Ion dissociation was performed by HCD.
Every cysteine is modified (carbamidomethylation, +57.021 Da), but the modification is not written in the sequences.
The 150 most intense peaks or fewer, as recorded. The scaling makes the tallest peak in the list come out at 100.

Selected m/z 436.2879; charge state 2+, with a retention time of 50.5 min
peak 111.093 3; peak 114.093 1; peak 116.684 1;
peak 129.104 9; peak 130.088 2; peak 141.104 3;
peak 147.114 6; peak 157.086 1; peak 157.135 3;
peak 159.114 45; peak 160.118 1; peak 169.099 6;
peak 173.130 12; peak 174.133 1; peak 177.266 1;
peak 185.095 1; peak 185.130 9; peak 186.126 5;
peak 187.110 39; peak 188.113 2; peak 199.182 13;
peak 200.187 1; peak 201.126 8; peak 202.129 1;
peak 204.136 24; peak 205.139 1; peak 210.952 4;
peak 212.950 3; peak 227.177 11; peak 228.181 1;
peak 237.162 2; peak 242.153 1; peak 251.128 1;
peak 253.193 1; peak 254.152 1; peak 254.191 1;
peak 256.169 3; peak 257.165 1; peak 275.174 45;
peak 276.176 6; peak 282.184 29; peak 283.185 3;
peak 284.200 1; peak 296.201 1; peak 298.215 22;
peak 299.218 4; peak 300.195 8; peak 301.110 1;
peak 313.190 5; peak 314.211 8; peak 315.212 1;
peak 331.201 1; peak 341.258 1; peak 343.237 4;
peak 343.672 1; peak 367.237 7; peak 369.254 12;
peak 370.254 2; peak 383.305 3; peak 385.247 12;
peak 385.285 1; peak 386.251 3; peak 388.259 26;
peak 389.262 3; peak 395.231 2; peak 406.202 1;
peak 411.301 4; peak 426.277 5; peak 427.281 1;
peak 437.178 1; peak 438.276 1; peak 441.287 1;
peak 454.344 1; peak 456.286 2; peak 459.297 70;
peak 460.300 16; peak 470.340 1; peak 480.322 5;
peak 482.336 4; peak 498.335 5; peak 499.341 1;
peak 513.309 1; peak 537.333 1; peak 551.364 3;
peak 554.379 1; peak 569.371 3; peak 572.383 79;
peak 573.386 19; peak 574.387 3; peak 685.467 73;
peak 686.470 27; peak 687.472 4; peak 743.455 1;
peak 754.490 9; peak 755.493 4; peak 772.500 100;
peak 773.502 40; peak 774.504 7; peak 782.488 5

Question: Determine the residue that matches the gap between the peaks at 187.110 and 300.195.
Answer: The spacing of 113.085 matches leucine or isoleucine (L/I), whose residue mass is 113.084.

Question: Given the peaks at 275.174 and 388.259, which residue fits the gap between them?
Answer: The distance between the peaks is 113.085, which fits the residue mass of leucine or isoleucine (L/I), 113.084.

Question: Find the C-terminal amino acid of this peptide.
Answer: K = lysine.

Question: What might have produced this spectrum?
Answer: VSLLALAGK
Match confidence: 0.99

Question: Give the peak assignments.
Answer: 129.104: y1-H2O, 130.088: y1-NH3, 147.114: y1, 157.135: internal LA-CO, 159.114: a2, 160.118: a2 isotope, 169.099: b2-H2O, 173.130: internal SL-CO, 174.133: internal SL-CO isotope, 185.130: internal LA, 186.126: y2-H2O, 187.110: b2, 188.113: b2 isotope, 199.182: internal LL-CO, 200.187: internal LL-CO isotope, 201.126: internal SL, 202.129: internal SL isotope, 204.136: y2, 205.139: y2 isotope, 227.177: internal LL, 228.181: internal LL isotope, 242.153: internal LAG, 256.169: internal ALA, 257.165: y3-H2O, 275.174: y3, 276.176: y3 isotope, 282.184: b3-H2O, 283.185: b3-H2O isotope, 296.201: internal SLL-H2O, 298.215: internal LLA, 299.218: internal LLA isotope, 300.195: b3, 313.190: internal ALAG, 314.211: internal SLL, 315.212: internal SLL isotope, 343.237: y7++, 369.254: internal LALA, 370.254: internal LALA isotope, 385.247: internal SLLA, 386.251: internal SLLA isotope, 388.259: y4, 389.262: y4 isotope, 411.301: internal LLAL, 459.297: y5, 460.300: y5 isotope, 572.383: y6, 573.386: y6 isotope, 574.387: y6 2nd isotope, 685.467: y7, 686.470: y7 isotope, 687.472: y7 2nd isotope, 754.490: y8-H2O, 755.493: y8-H2O isotope, 772.500: y8, 773.502: y8 isotope, 774.504: y8 2nd isotope

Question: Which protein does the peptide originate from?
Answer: Calponin-2 (CNN2, Q99439), residues 122 to 130.

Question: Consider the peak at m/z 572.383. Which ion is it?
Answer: What appears at m/z 572.383 is y6, namely the last 6 residues (LALAGK), charge 1+.

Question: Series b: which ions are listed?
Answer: b2 and b3.

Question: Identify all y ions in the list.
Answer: y1, y2, y3, y4, y5, y6, y7 and y8.